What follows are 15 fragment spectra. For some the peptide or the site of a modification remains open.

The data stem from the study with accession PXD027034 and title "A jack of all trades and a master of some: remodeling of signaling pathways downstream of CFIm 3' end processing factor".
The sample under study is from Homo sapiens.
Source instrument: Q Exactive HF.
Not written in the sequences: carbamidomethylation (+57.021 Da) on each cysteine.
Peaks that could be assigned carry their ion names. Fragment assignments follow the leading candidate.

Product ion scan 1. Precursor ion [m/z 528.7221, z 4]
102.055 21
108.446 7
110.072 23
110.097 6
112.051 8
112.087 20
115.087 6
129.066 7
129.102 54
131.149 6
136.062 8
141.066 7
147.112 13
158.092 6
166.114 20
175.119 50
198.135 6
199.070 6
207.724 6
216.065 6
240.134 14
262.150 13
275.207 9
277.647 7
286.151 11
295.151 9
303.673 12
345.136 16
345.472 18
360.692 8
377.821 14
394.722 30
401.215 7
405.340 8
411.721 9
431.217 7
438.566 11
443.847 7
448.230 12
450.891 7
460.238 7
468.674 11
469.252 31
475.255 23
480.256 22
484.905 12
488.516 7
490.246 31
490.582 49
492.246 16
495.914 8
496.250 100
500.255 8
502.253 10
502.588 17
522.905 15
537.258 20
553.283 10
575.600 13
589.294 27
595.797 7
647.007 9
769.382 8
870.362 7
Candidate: unknown

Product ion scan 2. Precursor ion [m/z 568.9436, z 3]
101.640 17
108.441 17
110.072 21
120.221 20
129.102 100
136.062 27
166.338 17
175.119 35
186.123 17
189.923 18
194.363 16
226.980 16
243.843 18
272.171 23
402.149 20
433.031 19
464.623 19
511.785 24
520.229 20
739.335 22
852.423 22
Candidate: unknown

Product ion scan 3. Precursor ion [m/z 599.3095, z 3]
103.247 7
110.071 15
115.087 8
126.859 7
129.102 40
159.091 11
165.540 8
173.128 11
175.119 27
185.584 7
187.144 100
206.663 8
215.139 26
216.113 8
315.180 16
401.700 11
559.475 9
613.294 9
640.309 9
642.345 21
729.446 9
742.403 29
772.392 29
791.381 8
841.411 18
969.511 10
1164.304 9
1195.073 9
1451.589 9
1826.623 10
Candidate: unassigned

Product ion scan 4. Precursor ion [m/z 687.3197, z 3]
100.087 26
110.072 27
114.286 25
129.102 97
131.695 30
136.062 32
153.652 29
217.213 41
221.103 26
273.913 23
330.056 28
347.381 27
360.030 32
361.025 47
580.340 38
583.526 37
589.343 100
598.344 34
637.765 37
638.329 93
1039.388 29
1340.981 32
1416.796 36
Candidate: none found

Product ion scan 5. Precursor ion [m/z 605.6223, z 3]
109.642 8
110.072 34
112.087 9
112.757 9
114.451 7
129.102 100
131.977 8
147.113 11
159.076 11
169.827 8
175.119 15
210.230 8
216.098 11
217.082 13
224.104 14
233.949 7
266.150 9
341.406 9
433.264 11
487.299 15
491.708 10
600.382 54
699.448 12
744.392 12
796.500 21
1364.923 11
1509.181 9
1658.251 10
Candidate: unassigned

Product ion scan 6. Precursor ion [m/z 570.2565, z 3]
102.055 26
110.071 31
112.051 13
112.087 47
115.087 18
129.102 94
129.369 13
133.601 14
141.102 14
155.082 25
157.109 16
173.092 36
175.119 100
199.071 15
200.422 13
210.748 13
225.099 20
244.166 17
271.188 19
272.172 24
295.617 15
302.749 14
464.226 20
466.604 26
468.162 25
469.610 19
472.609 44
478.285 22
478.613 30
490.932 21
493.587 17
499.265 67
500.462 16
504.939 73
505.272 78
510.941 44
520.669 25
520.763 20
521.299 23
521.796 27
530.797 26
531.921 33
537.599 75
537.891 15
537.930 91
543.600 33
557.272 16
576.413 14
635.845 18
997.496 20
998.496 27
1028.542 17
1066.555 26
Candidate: unidentified

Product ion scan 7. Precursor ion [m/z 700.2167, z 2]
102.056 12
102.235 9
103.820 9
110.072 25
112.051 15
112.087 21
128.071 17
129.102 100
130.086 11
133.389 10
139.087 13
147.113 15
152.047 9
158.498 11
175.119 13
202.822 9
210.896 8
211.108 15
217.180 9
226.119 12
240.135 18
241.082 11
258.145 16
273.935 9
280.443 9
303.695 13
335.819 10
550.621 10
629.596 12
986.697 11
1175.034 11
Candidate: unknown

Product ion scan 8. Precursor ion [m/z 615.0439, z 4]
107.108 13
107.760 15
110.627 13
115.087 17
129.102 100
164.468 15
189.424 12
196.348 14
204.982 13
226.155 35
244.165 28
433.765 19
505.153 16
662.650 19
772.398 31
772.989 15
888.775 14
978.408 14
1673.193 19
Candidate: no peptide assigned

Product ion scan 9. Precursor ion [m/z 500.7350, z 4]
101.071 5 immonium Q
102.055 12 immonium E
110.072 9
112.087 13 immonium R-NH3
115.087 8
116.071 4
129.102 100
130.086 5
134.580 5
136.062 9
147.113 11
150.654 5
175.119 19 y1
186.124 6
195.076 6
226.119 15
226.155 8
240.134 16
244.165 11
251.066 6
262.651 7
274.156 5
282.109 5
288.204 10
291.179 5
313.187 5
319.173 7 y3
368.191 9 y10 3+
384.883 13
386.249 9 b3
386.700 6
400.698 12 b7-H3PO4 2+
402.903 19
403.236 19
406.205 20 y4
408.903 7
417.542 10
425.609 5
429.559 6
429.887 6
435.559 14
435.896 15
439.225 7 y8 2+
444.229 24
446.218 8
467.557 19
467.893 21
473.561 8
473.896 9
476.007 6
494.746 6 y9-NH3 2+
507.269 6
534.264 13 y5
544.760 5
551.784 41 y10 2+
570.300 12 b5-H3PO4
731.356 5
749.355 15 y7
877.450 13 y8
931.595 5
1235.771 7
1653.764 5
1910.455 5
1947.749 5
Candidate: RTKS[+79.9663]DTEPQKSQQSSGR - possible, 55% or RTKSDT[+79.9663]EPQKSQQSSGR - unlikely, 30% or RT[+79.9663]KSDTEPQKSQQSSGR - unlikely, 15%
Localization is not certain.

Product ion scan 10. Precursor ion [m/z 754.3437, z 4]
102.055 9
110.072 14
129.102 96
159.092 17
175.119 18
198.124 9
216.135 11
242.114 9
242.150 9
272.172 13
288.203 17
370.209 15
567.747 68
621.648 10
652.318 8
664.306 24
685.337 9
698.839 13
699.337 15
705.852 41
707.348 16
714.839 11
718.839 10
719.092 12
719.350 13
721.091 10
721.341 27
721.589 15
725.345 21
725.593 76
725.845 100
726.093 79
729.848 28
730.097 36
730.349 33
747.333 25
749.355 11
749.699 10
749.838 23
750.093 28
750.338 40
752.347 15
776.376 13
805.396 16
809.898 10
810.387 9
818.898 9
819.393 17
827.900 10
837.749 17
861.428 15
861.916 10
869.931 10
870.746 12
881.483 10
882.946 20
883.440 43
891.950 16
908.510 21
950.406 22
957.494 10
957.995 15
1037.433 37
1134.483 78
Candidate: none found

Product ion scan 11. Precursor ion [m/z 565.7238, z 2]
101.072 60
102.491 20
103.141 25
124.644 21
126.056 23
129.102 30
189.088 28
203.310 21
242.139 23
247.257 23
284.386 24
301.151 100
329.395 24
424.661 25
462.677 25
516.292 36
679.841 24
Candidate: unidentified

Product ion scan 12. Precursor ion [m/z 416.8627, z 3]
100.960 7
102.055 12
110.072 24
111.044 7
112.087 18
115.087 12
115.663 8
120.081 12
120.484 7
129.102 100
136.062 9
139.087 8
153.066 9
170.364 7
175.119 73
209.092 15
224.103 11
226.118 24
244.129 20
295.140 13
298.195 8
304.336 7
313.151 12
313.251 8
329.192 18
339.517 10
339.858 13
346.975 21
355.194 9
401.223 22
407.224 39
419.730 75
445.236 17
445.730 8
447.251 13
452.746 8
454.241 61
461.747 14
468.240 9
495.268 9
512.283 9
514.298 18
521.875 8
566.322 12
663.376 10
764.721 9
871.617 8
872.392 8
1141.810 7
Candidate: no confident match

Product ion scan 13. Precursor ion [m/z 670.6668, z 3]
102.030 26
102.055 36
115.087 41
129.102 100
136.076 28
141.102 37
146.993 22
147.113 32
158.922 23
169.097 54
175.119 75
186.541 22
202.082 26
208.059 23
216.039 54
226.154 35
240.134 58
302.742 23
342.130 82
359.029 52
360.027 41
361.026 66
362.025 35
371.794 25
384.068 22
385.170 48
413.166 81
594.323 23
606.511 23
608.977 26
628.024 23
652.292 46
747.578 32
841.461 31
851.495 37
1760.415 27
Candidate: none found

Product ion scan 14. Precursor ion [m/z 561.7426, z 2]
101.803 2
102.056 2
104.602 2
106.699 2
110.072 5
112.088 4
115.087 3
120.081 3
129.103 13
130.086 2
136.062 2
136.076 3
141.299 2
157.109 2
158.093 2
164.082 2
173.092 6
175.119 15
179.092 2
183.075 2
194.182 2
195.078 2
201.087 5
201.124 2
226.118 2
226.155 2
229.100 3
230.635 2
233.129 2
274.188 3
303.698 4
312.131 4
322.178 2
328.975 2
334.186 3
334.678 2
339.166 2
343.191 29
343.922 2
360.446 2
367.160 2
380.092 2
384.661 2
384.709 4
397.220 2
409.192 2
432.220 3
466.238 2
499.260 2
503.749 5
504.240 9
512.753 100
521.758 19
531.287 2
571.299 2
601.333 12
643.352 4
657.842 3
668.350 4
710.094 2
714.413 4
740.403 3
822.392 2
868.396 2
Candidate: no reliable match

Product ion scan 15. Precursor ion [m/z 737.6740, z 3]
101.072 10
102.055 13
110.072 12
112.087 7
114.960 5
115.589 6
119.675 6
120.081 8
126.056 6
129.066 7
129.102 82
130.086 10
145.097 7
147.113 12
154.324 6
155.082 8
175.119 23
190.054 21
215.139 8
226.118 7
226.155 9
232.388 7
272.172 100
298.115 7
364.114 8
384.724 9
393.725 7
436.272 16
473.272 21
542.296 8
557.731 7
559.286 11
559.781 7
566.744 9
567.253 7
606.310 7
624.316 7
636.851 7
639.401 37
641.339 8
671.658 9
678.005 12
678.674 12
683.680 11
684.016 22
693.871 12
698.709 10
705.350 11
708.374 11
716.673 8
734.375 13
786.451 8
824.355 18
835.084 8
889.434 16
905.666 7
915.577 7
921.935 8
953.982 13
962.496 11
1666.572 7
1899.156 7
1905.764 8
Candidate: unassigned